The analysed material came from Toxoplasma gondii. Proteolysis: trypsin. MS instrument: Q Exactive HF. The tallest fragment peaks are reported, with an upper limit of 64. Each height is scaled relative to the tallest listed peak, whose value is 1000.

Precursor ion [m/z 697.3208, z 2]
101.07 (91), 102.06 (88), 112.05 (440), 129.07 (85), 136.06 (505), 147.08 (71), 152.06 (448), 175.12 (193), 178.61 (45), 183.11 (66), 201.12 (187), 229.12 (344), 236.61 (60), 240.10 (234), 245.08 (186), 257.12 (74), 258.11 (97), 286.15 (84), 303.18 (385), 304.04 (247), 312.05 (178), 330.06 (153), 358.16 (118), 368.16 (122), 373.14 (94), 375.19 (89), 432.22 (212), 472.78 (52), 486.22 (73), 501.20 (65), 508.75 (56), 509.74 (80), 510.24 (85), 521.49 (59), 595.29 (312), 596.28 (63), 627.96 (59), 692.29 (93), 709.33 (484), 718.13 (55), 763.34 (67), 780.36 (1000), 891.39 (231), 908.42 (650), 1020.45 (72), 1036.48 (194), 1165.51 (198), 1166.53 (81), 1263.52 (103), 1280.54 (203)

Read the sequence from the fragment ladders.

The precursor is at m/z 697.3208, its charge is 2+, and its neutral mass is 1392.627 Da.

With water plus a proton (19.018) as the starting point, the y ladder from the C-terminus reads:
y1 175.12: +156.10 = R
y2 303.18: +128.06 = Q
y3 432.22: +129.04 = E
y4 595.29: +163.07 = Y
y5 709.33: +114.04 = N
y6 780.36: +71.03 = A
y7 908.42: +128.06 = Q
y8 1036.48: +128.06 = Q
y10 1280.54: +244.06 = tentatively D + E, order unknown
Beyond the last y ion, up to the whole peptide (MH+): 113.09 = L/I

Here is the b series, read from the N-terminus and starting from a proton (1.007):
b2 229.12: +228.11 = tentatively D + L/I, or E + V, or M + P, order unknown
b3 358.16: +129.04 = E
b4 486.22: +128.06 = Q

The complement of y 1280.54 lies 115.02 from b 229.12: D

IDEQQANYEQR, calculated mass 1392.627 Da, is the peptide that was matched. Note that the steps do not separate L from I.

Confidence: very high, 99%
What each peak is: y1 at 175.12 | y2 at 303.18 | y3 at 432.22 | y4 at 595.29 | y5 at 709.33 | y6 at 780.36 | y7 at 908.42 | y8 at 1036.48 | y10 at 1280.54 | b2 at 229.12 | b3 at 358.16 | b4 at 486.22 | y2-NH3 at 286.15 | y5-NH3 at 692.29 | y6-NH3 at 763.34 | y7-NH3 at 891.39 | y8-H2O++ at 509.74 | y8-NH3++ at 510.24 | y10-NH3 at 1263.52 | a2 at 201.12 | internal EQ-H2O at 240.10 | internal DE at 245.08 | internal QQ at 257.12 | internal EQ at 258.11 | internal DEQ at 373.14 | Imm-Q at 101.07 | Imm-E at 102.06